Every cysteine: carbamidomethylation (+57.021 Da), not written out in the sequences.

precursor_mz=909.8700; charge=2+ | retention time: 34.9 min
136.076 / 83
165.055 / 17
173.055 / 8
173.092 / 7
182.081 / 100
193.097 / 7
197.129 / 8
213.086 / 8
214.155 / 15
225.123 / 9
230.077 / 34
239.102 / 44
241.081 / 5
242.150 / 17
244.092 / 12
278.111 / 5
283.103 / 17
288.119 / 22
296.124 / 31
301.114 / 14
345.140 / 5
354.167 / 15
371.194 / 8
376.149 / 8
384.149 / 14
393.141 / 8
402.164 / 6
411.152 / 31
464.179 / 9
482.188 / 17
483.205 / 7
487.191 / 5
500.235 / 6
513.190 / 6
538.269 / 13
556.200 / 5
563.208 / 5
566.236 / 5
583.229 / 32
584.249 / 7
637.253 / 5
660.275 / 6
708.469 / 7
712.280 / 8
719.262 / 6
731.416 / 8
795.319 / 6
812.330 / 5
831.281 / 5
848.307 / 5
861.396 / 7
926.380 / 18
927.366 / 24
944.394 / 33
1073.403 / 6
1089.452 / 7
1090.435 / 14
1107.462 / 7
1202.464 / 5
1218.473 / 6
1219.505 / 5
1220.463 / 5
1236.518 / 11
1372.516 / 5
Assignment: QLEETNNDYETADGGY
Estimated confidence: 99%
Next best: none
Modifications: none; Precursor mass error: +1.5 ppm; Matched intensity: 70%; Cleavages seen: 10 of 15; Protein's organism: Homo sapiens; Measured neutral mass: 1817.725 Da; Order taken from the database: Q1-L2, T5-D8, E10-T11
Annotated peaks: 136.076 immonium Y, 173.055 internal-DG, 173.092 internal-TA, 182.081 y1, 214.155 a2, 225.123 b2-17, 230.077 internal-ND, 239.102 y2, 242.150 b2, 244.092 internal-ADG, 278.111 y3-18, 288.119 internal-TAD, 296.124 y3, 301.114 internal-ADGG, 345.140 internal-ETN, 354.167 b3-17, 371.194 b3, 393.141 y4-18, 411.152 y4, 464.179 y5-18, 482.188 y5, 483.205 b4-17, 500.235 b4, 584.249 b5-17, 712.280 y7, 926.380 b8-18, 927.366 b8-17, 944.394 b8, 1089.452 b9-18, 1090.435 b9-17, 1107.462 b9

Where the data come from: Origin (species): Homo sapiens. Fragmentation by HCD.